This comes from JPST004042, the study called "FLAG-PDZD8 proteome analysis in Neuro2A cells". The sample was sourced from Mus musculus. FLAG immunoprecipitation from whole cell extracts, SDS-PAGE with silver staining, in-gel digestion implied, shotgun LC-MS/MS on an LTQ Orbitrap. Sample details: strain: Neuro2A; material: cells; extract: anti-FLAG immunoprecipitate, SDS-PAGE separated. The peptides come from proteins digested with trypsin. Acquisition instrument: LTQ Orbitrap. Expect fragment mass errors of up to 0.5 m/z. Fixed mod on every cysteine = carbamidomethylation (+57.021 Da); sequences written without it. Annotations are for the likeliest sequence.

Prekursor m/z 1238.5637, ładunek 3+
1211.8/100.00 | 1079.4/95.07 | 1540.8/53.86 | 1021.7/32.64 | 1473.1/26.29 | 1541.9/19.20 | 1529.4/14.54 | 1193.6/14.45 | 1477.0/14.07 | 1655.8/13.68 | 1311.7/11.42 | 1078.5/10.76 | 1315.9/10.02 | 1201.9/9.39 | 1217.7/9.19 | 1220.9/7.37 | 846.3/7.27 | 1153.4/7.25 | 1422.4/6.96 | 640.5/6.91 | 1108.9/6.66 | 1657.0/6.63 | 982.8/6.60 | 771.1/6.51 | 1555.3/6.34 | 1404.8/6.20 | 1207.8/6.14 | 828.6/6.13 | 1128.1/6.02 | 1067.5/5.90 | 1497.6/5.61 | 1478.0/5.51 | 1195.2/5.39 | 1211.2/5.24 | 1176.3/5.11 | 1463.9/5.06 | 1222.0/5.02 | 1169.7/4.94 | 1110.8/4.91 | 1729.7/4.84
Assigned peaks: 982.8 (y8); 1315.9 (y10); 1540.8 (y12); 771.1 (y12 2+); 1655.8 (y13); 1193.6 (y20 2+); 1473.1 (y26 2+); 1529.4 (y27 2+); 1463.9 (y26-H2O 2+); 640.5 (b6-NH3); 1311.7 (b13-NH3); 1078.5 (b21-H2O 2+); 1422.4 (b26-H2O 2+); 1541.9 (y12 iso1); 1657.0 (y13 iso1)
Top candidate: QEGVKDLPSESSAPTKDSSDDPQM(+15.99)WESSEVLYR (prob. 60%)